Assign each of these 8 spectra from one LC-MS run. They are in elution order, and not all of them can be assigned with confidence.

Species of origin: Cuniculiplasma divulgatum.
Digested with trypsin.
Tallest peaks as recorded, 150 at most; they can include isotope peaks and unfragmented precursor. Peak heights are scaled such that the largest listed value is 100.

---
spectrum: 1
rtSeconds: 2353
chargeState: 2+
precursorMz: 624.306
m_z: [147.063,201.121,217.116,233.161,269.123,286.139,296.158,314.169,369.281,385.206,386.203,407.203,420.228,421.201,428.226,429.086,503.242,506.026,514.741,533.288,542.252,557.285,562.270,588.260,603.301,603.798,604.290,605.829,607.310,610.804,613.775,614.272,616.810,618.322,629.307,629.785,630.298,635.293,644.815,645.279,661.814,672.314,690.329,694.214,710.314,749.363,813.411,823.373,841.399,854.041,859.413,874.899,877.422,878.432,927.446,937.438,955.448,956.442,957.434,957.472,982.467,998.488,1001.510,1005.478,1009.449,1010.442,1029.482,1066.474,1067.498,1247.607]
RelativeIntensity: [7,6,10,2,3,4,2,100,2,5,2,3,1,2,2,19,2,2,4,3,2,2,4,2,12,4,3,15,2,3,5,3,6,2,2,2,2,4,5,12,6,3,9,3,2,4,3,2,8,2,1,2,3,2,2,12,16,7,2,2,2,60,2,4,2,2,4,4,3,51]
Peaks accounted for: 533.288 -> y5, 749.363 -> y7 +TD, 877.422 -> y8 +Q, 1005.478 -> y9 +Q, 503.242 -> y9²⁺, 630.298 -> y6-H2O, 859.413 -> y8-H2O, 1247.607 -> precursor, 878.432 -> y8+i
Putative IDs:
1. IEQQTDGMIGR (confidence 90%)

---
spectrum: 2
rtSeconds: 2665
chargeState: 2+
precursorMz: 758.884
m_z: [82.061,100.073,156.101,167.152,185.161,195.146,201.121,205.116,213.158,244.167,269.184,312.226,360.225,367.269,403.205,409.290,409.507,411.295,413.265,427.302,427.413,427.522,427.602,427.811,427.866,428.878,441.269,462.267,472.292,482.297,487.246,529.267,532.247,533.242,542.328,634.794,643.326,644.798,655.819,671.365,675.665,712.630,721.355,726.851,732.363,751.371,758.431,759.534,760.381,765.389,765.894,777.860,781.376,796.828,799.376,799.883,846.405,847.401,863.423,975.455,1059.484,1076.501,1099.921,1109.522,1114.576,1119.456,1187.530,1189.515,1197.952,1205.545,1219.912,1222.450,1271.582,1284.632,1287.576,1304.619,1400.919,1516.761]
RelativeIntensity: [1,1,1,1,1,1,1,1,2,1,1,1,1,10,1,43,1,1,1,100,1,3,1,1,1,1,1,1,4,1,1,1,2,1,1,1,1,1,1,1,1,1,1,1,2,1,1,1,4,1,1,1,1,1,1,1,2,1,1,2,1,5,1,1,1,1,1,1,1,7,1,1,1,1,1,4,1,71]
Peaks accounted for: 403.205 -> y3 +NNR, 532.247 -> y4 +E, 732.363 -> y6 +SL, 846.405 -> y7 +N, 975.455 -> y8 +E, 1076.501 -> y9 +T, 1205.545 -> y10 +E, 1304.619 -> y11 +V, 213.158 -> b2 +VL, 312.226 -> b3 +V, 441.269 -> b4 +E, 542.328 -> b5 +T, 671.365 -> b6 +E, 1114.576 -> b10, 1059.484 -> y9-NH3, 1187.530 -> y10-H2O, 1287.576 -> y11-NH3, 195.146 -> b2-H2O, 185.161 -> a2, 1516.761 -> precursor, 847.401 -> y7+i
Putative IDs:
1. VLVETENSLENNR (confidence 90%)

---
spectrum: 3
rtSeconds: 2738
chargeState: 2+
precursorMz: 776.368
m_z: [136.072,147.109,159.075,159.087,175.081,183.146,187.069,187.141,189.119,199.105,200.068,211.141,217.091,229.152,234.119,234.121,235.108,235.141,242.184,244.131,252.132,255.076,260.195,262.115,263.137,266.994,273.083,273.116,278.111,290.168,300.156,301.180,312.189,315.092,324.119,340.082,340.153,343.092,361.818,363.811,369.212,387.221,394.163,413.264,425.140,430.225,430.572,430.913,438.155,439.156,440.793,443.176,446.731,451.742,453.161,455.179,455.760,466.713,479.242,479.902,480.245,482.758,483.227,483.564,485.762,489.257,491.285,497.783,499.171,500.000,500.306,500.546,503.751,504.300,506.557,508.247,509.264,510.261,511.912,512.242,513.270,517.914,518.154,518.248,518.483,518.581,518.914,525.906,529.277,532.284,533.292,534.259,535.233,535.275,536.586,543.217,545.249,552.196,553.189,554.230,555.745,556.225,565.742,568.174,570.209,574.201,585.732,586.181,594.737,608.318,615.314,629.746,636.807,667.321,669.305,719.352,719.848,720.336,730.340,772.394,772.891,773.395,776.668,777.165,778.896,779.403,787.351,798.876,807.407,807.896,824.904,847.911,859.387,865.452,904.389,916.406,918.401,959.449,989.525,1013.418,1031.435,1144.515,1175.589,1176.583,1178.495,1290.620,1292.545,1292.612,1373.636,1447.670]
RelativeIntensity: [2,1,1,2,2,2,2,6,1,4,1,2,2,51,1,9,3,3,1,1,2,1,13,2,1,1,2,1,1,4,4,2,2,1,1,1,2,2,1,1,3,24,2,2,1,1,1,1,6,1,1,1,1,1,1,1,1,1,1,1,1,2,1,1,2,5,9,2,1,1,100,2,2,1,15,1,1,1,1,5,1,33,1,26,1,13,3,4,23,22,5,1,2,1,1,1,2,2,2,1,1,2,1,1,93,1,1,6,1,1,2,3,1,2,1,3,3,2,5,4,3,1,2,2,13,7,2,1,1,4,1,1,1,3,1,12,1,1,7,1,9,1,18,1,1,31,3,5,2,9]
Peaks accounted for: 260.195 -> y2 +LK, 451.742 -> y7²⁺, 989.525 -> y8 +S, 1175.589 -> y10 +GE, 1290.620 -> y11 +D, 719.352 -> y12²⁺ +F, 262.115 -> b2 +NF, 1292.545 -> b11, 772.394 -> y6-NH3, 636.807 -> y11-H2O²⁺, 1031.435 -> b9-NH3, 234.121 -> a2, 719.848 -> y12²⁺+i, 773.395 -> y6-NH3+i, 1176.583 -> y10+i
Putative IDs:
1. NFDGESIREEDLK (confidence 90%)

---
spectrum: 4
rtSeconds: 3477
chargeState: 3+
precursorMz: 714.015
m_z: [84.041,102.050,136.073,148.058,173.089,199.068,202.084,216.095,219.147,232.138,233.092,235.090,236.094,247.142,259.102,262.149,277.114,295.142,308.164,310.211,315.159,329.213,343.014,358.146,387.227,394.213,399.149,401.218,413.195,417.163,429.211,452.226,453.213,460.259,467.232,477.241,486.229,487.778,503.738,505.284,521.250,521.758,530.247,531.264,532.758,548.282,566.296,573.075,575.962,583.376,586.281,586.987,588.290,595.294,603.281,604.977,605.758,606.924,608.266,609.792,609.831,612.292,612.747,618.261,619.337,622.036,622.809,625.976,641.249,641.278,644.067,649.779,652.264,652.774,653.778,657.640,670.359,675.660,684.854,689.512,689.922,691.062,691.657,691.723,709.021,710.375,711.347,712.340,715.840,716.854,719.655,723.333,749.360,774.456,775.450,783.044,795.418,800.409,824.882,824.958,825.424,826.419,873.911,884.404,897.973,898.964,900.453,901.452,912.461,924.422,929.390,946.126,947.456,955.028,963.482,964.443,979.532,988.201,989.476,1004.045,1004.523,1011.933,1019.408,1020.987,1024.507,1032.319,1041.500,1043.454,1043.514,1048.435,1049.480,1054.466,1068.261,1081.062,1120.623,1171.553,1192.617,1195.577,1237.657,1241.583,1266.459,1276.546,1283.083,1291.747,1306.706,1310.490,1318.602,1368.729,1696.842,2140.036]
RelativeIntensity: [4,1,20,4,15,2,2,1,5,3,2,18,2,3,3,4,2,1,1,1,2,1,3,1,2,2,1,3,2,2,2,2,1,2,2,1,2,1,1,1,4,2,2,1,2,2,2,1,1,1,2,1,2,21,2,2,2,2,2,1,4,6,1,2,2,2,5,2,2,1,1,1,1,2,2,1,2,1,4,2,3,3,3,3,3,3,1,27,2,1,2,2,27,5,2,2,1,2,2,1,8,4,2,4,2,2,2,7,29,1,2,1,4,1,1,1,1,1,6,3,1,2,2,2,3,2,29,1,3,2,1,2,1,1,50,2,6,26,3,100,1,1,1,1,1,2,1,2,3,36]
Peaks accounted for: 710.375 -> y6, 873.911 -> y16²⁺, 947.456 -> y17²⁺ +F, 1020.987 -> y18²⁺ +F, 247.142 -> b2 +VF, 394.213 -> b3 +F, 715.840 -> b13²⁺, 219.147 -> a2, 2140.036 -> precursor, 136.073 -> Y immonium
Putative IDs:
1. VFFVSDHEGNGQIYSVDVK (confidence 60%)
2. another sequence or form (confidence 40%)

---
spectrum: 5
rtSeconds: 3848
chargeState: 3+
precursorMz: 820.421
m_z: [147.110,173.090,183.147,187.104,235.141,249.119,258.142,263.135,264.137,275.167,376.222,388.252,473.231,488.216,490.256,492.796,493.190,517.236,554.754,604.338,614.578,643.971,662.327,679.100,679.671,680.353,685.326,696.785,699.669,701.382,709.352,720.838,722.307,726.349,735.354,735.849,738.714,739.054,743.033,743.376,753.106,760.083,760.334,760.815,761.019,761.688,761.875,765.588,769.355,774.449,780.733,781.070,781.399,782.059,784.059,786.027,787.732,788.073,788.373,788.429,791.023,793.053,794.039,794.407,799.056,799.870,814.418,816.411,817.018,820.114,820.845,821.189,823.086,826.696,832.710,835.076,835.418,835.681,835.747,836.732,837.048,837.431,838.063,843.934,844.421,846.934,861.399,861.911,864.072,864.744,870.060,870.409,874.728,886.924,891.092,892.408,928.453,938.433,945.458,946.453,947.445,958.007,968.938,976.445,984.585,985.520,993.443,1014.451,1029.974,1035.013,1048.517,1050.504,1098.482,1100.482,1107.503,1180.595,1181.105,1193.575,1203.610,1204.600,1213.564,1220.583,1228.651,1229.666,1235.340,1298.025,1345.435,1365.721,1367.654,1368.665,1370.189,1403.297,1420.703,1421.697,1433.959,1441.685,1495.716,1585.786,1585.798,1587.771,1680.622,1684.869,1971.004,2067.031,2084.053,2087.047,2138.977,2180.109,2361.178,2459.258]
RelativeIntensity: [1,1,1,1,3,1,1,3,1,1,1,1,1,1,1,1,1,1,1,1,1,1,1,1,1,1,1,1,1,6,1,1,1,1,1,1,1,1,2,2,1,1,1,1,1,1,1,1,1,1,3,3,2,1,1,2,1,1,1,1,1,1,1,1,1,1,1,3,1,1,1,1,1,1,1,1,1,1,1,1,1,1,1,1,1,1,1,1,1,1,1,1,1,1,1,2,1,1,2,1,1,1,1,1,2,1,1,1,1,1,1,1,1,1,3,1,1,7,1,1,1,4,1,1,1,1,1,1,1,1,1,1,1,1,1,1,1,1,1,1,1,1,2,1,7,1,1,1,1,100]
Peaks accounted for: 604.338 -> y5, 774.449 -> y7 +GL, 984.585 -> y9 +PI, 492.796 -> y9²⁺, 1228.651 -> y11 +ED, 1365.721 -> y12 +H, 1585.786 -> y14 +GY, 1684.869 -> y15 +V, 985.520 -> y18²⁺ +GDL, 2084.053 -> y19 +N, 1180.595 -> y21²⁺ +YI, 263.135 -> b2 +VY, 376.222 -> b3 +I, 662.327 -> b6 +NGD, 928.453 -> b17²⁺, 2067.031 -> y19-NH3, 2180.109 -> y20-NH3, 473.231 -> b4-NH3, 235.141 -> a2, 814.418 -> precursor-H2O³⁺, 2459.258 -> precursor, 264.137 -> b2+i, 1181.105 -> y21²⁺+i
Putative IDs:
1. VYINGDLVGYHEDPIGLTNTIR (confidence 60%)
2. another sequence or form (confidence 40%)

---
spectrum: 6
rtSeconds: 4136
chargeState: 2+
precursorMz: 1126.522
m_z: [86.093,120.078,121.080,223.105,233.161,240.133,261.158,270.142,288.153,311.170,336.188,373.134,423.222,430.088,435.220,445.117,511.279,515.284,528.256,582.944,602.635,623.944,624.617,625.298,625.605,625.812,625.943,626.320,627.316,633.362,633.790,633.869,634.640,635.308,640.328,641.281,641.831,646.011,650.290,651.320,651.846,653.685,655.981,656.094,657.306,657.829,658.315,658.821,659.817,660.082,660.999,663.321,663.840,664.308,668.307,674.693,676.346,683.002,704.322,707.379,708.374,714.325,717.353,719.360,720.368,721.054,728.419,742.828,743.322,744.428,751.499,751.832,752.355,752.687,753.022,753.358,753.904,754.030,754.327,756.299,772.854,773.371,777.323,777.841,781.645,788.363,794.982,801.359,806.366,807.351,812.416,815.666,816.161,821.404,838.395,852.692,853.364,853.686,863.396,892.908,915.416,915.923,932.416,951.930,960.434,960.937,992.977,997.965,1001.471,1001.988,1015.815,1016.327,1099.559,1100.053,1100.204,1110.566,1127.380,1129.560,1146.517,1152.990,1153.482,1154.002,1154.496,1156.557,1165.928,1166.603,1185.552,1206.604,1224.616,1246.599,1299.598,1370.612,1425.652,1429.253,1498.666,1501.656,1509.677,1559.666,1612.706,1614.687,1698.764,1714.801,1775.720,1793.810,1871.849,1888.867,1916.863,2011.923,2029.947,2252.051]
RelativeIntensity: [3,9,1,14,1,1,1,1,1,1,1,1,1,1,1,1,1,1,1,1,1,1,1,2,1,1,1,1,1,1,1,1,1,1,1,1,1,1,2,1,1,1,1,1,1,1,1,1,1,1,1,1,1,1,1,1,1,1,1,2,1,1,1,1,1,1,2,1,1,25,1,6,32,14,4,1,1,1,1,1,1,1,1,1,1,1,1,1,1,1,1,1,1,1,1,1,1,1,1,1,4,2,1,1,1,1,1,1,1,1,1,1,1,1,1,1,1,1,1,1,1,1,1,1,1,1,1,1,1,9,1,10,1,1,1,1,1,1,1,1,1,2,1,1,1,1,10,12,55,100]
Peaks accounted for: 423.222 -> y4, 997.965 -> y19²⁺, 515.284 -> b4, 812.416 -> b7 +PEA, 650.290 -> b11²⁺, 1370.612 -> b12 +A, 1501.656 -> b13 +M, 915.416 -> b17²⁺, 1916.863 -> b18 +S, 2029.947 -> b19 +L, 240.133 -> b2-H2O, 641.281 -> b11-H2O²⁺, 777.841 -> b14-H2O²⁺, 863.396 -> b16-NH3²⁺, 2011.923 -> b19-H2O, 1888.867 -> a18, 2252.051 -> precursor, 373.134 -> int. NEE, 915.923 -> b17²⁺+i
Putative IDs:
1. KEEKPEANEEDAMAGLSSLFG (confidence 90%)

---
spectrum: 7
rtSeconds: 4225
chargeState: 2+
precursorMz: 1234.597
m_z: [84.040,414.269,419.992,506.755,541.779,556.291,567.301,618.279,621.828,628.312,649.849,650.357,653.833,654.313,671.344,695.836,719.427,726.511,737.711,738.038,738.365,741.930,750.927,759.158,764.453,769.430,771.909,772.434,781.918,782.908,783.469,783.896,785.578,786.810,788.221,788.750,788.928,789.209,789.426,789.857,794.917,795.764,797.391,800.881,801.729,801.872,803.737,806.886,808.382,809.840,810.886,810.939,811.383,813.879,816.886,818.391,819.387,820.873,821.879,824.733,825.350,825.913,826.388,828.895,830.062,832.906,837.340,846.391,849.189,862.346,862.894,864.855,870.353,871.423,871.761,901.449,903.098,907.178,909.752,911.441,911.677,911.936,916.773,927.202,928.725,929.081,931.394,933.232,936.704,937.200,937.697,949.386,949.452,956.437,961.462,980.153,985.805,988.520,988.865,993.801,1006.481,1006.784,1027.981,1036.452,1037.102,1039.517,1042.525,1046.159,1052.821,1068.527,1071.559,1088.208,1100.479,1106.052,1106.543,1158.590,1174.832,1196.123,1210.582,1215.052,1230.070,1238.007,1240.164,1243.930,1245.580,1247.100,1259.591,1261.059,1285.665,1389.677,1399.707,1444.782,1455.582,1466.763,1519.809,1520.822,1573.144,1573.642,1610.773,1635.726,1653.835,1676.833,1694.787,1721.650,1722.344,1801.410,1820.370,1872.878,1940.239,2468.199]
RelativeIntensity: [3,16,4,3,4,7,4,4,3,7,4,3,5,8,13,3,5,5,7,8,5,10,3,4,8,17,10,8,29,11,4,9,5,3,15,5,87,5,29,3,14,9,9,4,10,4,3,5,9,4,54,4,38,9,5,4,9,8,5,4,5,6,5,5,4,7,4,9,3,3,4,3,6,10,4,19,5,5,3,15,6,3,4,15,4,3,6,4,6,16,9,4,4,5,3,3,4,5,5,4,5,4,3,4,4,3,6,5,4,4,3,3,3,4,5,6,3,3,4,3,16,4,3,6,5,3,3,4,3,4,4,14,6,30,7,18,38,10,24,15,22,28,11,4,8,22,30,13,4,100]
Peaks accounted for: 414.269 -> y4, 783.469 -> y8, 1519.809 -> y14, 949.386 -> b9, 1068.527 -> y20-H2O²⁺, 931.394 -> b9-H2O, 2468.199 -> precursor
Putative IDs:
1. DAQDDGFTVPIAYEYNAAIPAVK (confidence 60%)
2. another sequence or form (confidence 40%)

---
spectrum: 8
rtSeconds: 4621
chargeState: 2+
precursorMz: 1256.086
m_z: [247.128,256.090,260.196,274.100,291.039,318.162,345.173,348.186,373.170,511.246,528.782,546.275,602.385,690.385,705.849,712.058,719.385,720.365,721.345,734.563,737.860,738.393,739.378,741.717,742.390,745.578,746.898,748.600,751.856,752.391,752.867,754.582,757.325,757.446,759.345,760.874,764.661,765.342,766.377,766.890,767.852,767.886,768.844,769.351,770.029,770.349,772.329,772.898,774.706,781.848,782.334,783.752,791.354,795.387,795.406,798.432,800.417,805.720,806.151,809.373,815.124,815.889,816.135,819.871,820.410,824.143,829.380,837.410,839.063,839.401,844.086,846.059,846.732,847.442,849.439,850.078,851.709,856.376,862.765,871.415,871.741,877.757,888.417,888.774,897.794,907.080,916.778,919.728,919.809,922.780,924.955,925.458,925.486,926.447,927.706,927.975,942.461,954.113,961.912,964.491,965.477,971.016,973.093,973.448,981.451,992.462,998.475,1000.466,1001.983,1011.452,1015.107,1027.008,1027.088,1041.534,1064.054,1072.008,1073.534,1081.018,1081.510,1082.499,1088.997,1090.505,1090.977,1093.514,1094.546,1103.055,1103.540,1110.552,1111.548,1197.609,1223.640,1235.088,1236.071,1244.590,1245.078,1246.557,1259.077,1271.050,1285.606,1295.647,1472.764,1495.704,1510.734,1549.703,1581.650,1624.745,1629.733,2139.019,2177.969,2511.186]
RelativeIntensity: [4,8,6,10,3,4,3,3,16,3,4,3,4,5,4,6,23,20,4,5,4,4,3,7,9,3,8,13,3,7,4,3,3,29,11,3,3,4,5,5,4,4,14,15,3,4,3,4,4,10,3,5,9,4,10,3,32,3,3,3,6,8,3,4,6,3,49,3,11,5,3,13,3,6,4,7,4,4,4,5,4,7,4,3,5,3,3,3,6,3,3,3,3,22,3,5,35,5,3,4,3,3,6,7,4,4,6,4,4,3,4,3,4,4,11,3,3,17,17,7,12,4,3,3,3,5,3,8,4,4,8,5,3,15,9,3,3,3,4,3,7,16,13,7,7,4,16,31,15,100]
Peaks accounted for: 348.186 -> y3 +NSK, 511.246 -> y4 +Y, 738.393 -> y6 +NL, 795.406 -> y7 +G, 926.447 -> y8 +M, 1110.552 -> y10 +IA, 1197.609 -> y11 +S, 2139.019 -> y20, 274.100 -> b3 +GSE, 373.170 -> b4 +V, 720.365 -> y6-H2O, 721.345 -> y6-NH3, 256.090 -> b3-H2O, 2511.186 -> precursor, 1111.548 -> y10+i
Putative IDs:
1. GSEVPADVGLEMESIAMGNLYNSK (confidence 90%)